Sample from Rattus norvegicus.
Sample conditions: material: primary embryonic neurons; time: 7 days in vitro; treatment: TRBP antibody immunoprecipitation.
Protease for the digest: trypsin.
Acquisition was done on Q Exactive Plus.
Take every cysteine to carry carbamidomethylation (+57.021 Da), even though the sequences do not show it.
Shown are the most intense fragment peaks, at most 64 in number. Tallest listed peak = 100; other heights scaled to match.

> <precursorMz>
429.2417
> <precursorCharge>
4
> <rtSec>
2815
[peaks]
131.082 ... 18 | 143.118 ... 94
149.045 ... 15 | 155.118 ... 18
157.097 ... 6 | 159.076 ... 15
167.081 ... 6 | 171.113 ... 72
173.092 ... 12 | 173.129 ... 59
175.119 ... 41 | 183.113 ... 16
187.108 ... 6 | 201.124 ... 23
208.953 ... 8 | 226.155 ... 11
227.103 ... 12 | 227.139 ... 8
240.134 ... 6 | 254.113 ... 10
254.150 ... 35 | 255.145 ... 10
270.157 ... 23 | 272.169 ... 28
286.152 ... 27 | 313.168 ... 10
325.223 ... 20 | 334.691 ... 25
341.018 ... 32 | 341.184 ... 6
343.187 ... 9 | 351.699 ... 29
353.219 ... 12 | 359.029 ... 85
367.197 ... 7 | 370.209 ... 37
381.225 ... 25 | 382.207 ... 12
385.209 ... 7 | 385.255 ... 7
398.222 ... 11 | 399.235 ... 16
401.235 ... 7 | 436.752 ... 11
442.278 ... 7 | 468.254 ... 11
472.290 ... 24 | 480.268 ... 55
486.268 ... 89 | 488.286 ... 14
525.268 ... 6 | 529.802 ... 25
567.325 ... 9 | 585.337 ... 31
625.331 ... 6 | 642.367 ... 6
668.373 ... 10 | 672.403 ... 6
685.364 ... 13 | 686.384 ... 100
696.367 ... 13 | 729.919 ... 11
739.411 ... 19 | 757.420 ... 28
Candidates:
1. GTPSSLLVSAVPHHRR | confident, 99%
Calculated monoisotopic mass: 1712.9434 Da
Share of listed intensity explained: 17%
Bonds covered: 8 of 15
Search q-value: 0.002
Measured neutral mass: 1712.938 Da
Residues whose order the peaks leave open: G1-T2, S4-L7, P12-R15
Labelled peaks:
131.082  a2+
159.076  b2+
175.119  y1+
343.187  y5-NH3++
351.699  y5++
401.235  y6++
436.752  y7++
480.268  y8++
525.268  b6-H2O+
529.802  y9++
685.364  y5-NH3+
729.919  y13++